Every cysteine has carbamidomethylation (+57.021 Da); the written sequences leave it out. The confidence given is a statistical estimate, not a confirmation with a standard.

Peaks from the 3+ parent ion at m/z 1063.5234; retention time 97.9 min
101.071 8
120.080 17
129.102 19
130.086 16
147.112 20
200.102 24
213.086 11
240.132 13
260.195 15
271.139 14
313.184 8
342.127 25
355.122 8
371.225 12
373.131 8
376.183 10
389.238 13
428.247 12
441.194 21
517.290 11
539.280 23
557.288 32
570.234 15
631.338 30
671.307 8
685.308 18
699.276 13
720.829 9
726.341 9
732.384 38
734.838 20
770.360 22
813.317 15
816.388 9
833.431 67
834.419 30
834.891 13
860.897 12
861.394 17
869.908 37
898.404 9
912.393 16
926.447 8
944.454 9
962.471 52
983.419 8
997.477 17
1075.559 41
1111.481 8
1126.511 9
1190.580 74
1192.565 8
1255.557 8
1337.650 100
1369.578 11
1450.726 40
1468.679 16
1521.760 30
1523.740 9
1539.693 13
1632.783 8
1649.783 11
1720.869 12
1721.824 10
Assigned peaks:
mz,ion
147.112,y1
260.195,y2
389.238,y3
517.290,y4
631.338,y5
732.384,y6
833.431,y7
962.471,y8
1075.559,y9
1190.580,y10
1337.650,y11
1450.726,y12
1521.760,y13
1720.869,y15
428.247,b4
557.288,b5
898.404,b8
997.477,b9
1126.511,b10
1255.557,b11
685.308,b12++
1468.679,b13
734.838,b13++
1539.693,b14
770.360,b14++
869.908,b16++
926.447,b17++
129.102,y1-H2O
130.086,y1-NH3
371.225,y3-H2O
944.454,y8-H2O
1632.783,y14-NH3
240.132,b2-H2O
539.280,b5-H2O
376.183,b7-H2O++
441.194,b8-NH3++
860.897,b16-H2O++
861.394,b16-NH3++
200.102,int(AQ)
213.086,int(PD)
271.139,int(AQA)
313.184,int(QAL)
342.127,int(EPD)
355.122,int(EEN-H2O)
373.131,int(EEN)
570.234,int(PDEVE)
699.276,int(PDEVEE)
101.071,immonium Q
120.080,immonium F
Proposed peptide: EKGLEPDEVEENVAQALFDLETTNQELK
Certainty: 0.99
PTMs: none
Calculated mass: 3187.5408 Da
Error: +2.4 ppm
Bond coverage: 22 of 27
Measured neutral mass: 3187.548 Da

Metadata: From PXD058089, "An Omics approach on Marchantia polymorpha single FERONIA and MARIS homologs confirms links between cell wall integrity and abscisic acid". In terms of species, the sample is from Marchantia polymorpha. Sample conditions: run type: fraction series; material: thallus with rhizoids; pooled conditions: Tak-1, Tak-2, Mpfer-1, Mpmri-1; extract: strong cation exchange fractionation; fraction: SCX fraction 5. The protease here was trypsin. The instrument in this experiment was Q Exactive Plus; ions were fragmented by HCD.